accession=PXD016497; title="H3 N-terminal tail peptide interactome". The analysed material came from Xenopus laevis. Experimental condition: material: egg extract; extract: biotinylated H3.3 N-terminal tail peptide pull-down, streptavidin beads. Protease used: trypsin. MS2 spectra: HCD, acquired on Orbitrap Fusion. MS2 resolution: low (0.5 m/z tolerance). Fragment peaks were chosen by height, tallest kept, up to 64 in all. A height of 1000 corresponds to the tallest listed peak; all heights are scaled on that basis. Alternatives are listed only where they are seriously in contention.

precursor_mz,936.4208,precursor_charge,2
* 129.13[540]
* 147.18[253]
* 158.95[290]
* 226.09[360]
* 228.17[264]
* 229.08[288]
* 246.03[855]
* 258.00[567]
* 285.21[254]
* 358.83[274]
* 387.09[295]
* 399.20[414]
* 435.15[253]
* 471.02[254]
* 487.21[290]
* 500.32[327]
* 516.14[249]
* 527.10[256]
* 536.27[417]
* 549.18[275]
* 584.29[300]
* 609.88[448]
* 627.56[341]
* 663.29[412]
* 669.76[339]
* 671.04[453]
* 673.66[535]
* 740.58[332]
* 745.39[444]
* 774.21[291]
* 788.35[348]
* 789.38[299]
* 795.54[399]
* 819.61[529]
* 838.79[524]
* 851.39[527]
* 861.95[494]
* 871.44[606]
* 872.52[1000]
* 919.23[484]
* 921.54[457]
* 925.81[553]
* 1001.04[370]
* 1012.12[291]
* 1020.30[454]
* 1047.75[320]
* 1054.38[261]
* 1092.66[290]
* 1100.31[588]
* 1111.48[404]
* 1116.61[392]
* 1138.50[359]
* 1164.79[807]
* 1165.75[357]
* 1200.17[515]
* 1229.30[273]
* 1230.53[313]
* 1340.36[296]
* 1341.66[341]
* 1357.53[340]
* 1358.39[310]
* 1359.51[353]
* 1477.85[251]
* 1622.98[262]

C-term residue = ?
The residue is lysine (K).

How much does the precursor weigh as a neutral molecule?
1870.827 Da = 2 × (m/z − 1.00728).

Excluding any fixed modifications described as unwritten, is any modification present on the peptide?
Nope.

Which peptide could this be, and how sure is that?
MNLGVQETEYSSDAAEK, confident, 99%

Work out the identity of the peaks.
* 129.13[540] y1-H2O
* 147.18[253] y1
* 158.95[290] n/a
* 226.09[360] n/a
* 228.17[264] b2-H2O
* 229.08[288] b2-NH3
* 246.03[855] b2
* 258.00[567] n/a
* 285.21[254] n/a
* 358.83[274] n/a
* 387.09[295] n/a
* 399.20[414] b4-NH3
* 435.15[253] n/a
* 471.02[254] n/a
* 487.21[290] a5
* 500.32[327] y9(2+)
* 516.14[249] y5-NH3
* 527.10[256] n/a
* 536.27[417] n/a
* 549.18[275] n/a
* 584.29[300] n/a
* 609.88[448] n/a
* 627.56[341] n/a
* 663.29[412] n/a
* 669.76[339] n/a
* 671.04[453] n/a
* 673.66[535] n/a
* 740.58[332] n/a
* 745.39[444] n/a
* 774.21[291] n/a
* 788.35[348] n/a
* 789.38[299] n/a
* 795.54[399] n/a
* 819.61[529] n/a
* 838.79[524] n/a
* 851.39[527] n/a
* 861.95[494] n/a
* 871.44[606] n/a
* 872.52[1000] n/a
* 919.23[484] n/a
* 921.54[457] n/a
* 925.81[553] n/a
* 1001.04[370] n/a
* 1012.12[291] n/a
* 1020.30[454] n/a
* 1047.75[320] n/a
* 1054.38[261] n/a
* 1092.66[290] n/a
* 1100.31[588] y10
* 1111.48[404] n/a
* 1116.61[392] n/a
* 1138.50[359] n/a
* 1164.79[807] n/a
* 1165.75[357] n/a
* 1200.17[515] n/a
* 1229.30[273] y11
* 1230.53[313] n/a
* 1340.36[296] n/a
* 1341.66[341] n/a
* 1357.53[340] y12
* 1358.39[310] y12+i
* 1359.51[353] n/a
* 1477.85[251] n/a
* 1622.98[262] n/a

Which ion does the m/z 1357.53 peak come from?
Identity of m/z 1357.53: y12 - the last 12 residues (QETEYSSDAAEK), charge 1+.

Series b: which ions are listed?
b2.

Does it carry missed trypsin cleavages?
None were missed.

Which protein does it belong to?
Golgi-specific brefeldin A-resistance guanine nucleotide exchange factor 1 (gbf1.L, A0A8J1L5D9), residues 702 to 718; number of other genes with the same peptide: 1.